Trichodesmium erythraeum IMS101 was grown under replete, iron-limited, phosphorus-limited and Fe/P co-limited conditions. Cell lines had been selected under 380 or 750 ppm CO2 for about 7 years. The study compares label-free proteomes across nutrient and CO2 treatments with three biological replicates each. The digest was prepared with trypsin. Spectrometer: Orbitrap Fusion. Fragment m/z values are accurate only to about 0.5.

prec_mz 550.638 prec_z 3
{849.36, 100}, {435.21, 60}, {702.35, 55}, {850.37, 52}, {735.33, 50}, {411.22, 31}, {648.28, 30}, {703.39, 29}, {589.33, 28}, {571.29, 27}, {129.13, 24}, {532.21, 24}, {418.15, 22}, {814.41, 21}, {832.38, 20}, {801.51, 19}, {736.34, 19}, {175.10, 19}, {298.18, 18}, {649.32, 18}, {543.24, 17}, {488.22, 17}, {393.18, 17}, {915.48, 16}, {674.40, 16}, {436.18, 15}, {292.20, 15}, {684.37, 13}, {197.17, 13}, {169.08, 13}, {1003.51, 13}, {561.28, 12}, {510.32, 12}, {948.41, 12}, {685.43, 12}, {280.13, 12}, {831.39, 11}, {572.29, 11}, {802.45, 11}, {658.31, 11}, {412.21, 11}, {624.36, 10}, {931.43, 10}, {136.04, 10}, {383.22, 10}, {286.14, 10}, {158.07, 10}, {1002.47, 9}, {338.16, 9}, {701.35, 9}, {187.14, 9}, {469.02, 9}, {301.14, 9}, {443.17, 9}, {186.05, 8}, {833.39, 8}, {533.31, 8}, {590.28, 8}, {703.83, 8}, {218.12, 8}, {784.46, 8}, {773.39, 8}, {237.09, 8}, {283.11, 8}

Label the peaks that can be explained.
* 175.10 = y1 +R
* 338.16 = y2 +Y
* 435.21 = y3 +P
* 218.12 = y3^2
* 648.28 = y5 +VN
* 735.33 = y6 +S
* 849.36 = y7 +N
* 948.41 = y8 +V
* 292.20 = b2 +KY
* 488.22 = b4 +PV
* 589.33 = b5 +T
* 702.35 = b6 +L
* 801.51 = b7 +V
* 915.48 = b8 +N
* 1002.47 = b9 +S
* 158.07 = y1-NH3
* 418.15 = y3-NH3
* 532.21 = y4-NH3
* 832.38 = y7-NH3
* 931.43 = y8-NH3
* 571.29 = b5-H2O
* 684.37 = b6-H2O
* 784.46 = b7-NH3
* 561.28 = a5
* 674.40 = a6
* 136.04 = Imm-Y
* 436.18 = y3 iso1
* 533.31 = y4-NH3 iso1
* 590.28 = b5 iso1
* 703.39 = b6 iso1
* 736.34 = y6 iso1
* 802.45 = b7 iso1
* 833.39 = y7-NH3 iso1
* 850.37 = y7 iso1

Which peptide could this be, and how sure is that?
{"KYPVTLVNSVNPYR": "99%"}

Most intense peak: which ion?
The identity of the m/z 849.36 peak is y7: the last 7 residues (NSVNPYR), charge 1+.

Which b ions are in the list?
b2, b4, b5, b6, b7, b8 and b9.

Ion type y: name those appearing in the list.
y1, y2, y3, y5, y6, y7 and y8.

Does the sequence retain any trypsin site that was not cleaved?
Uncut after K1; total 1.